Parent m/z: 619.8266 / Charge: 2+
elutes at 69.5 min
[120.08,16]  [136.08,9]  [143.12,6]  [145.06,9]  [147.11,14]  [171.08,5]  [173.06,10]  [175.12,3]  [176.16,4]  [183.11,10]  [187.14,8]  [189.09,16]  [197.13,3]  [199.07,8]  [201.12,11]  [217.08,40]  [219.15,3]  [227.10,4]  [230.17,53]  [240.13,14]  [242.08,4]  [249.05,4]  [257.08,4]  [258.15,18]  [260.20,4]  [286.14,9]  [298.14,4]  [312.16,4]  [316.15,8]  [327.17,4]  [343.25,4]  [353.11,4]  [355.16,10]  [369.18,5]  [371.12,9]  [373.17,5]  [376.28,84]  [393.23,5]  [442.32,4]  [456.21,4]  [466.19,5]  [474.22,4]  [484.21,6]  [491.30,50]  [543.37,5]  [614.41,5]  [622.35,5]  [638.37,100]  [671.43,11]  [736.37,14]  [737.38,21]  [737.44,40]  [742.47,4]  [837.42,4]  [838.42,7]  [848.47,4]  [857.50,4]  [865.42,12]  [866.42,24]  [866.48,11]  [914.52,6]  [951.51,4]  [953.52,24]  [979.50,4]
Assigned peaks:
* 120.08 = immonium F
* 145.06 = a2
* 173.06 = b2
* 183.11 = int. IS-H2O
* 189.09 = int. SE-CO
* 199.07 = int. SE-H2O
* 201.12 = int. IS
* 217.08 = int. SE
* 230.17 = tag ion
* 258.15 = a3
* 286.14 = b3
* 298.14 = int. SEV-H2O
* 316.15 = int. SEV
* 355.16 = b4-H2O
* 373.17 = b4
* 376.28 = y1
* 484.21 = b5-H2O
* 491.30 = y2
* 638.37 = y3
* 737.44 = y4
* 848.47 = y5-H2O
* 866.48 = y5
* 953.52 = y6
What it could be:
- DGISEVFDK[TMT6plex], near certain, 99%
Backbone bonds with an ion: 7 of 8; Taxon: Drosophila melanogaster; Neutral mass: 1237.639 Da

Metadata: Taxonomy: Drosophila melanogaster. Digested with trypsin. MS2 fragmentation method: HCD.